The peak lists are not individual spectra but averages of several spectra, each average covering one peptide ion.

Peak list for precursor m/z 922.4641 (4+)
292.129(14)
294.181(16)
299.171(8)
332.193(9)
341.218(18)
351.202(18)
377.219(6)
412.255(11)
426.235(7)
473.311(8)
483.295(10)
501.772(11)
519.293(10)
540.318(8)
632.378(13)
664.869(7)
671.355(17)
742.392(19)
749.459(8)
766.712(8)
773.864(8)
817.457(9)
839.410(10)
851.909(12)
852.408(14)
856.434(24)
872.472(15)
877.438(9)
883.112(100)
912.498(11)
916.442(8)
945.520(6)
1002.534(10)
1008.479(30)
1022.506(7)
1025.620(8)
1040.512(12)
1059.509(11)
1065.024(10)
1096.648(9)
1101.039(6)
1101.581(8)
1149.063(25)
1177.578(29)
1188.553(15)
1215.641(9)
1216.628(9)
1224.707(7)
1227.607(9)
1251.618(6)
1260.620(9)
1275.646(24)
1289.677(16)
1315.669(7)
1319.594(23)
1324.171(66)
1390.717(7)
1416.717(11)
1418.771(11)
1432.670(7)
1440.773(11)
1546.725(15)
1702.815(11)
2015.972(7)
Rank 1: C[+39.9949]HMSLSKNGVNLFAGDKYAGLSEQALYYIGGVIK
Match probability: 0.60
Matched peaks:
473.31: y5
749.46: y7
1025.62: y9
1096.65: y10
1224.71: y11
1440.77: y13
540.32: y10-NH3++

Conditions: In terms of species, the sample is from Escherichia coli. Fragmentation by HCD.